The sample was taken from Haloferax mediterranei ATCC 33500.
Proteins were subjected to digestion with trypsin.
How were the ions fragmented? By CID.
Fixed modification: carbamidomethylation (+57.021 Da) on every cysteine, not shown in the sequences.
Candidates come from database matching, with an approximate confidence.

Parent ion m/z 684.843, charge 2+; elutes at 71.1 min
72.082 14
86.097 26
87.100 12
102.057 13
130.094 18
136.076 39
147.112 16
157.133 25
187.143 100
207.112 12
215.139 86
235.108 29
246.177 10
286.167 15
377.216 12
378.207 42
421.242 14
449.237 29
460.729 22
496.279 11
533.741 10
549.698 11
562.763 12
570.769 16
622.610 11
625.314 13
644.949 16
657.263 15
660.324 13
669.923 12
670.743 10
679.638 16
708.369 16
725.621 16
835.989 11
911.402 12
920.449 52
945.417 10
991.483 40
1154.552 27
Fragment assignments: 147.112: y1 +K; 246.177: y2 +V; 377.216: y3 +M; 708.369: y6 +SPF; 920.449: y8 +PD; 460.729: y8++; 991.483: y9 +A; 1154.552: y10 +Y; 215.139: b2 +TL; 378.207: b3 +Y; 449.237: b4 +A; 625.314: y11-H2O++; 187.143: a2; 421.242: a4; 207.112: internal YA-CO; 235.108: internal YA; 72.082: Imm-V; 86.097: Imm-L/I; 136.076: Imm-Y
Call: TLYAPDSPFMVK (prob. 0.90)
Chemical formula: C64H97N13O18S
Intensity explained: 68%
Cleavages seen: 7 of 11
Source protein: Iron transporter (iucA, I3R9H0)
Location: 283-294
Species: Haloferax mediterranei
Measured neutral mass: 1367.671 Da
Order not fixed by the main ion series: T1-L2, P5-D6, S7-F9